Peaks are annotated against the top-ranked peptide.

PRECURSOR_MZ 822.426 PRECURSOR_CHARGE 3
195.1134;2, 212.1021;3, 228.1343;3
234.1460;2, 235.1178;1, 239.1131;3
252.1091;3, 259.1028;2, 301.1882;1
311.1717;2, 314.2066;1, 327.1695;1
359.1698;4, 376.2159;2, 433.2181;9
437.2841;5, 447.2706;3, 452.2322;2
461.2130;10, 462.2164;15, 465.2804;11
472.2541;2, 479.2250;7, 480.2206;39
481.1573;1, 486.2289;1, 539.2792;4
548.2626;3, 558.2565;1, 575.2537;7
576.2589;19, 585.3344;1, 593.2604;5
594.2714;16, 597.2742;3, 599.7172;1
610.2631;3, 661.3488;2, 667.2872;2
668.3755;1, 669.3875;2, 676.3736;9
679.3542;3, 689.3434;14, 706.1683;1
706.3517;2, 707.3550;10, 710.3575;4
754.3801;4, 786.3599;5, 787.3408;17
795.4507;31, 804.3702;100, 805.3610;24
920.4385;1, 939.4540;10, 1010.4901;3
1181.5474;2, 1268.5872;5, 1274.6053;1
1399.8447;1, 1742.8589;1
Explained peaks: y2 +SK = 234.1460, y4 +AA = 376.2159, y5 +Y = 539.2792, y6++ +N = 327.1695, y7 +T = 754.3801, y9 +GQ = 939.4540, y10 +A = 1010.4901, y12 +GN = 1181.5474, y13 +S = 1268.5872, b7 = 669.3875, b4-H2O = 311.1717
Call: AGSIINISSVVGVSGNAGQTNYAASK - 0.90
Modified residues: none | Backbone bonds with an ion: 10 of 25 | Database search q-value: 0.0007 | Measured neutral mass: 2464.256 Da | Residues whose order the peaks leave open: A1-I7, S8-V13, G15-N16, G18-Q19, S25-K26

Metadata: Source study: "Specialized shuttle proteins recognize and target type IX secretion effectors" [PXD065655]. The origin of the sample is Flavobacterium johnsoniae. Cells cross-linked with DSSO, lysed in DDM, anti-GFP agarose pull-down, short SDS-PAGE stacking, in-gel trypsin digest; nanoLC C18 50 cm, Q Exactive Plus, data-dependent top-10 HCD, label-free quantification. Sample details: strain: CJ1827 (streptomycin-resistant derivative of ATCC 17061); material: cell lysate; medium: Casitone Yeast Extract (CYE); extract: anti-GFP co-immunoprecipitation after DSSO cross-linking. The digestion used trypsin. Instrument: Q Exactive Plus. Peaks come from MaxQuant's processed lists, in which most multiply charged fragments are given as 1+.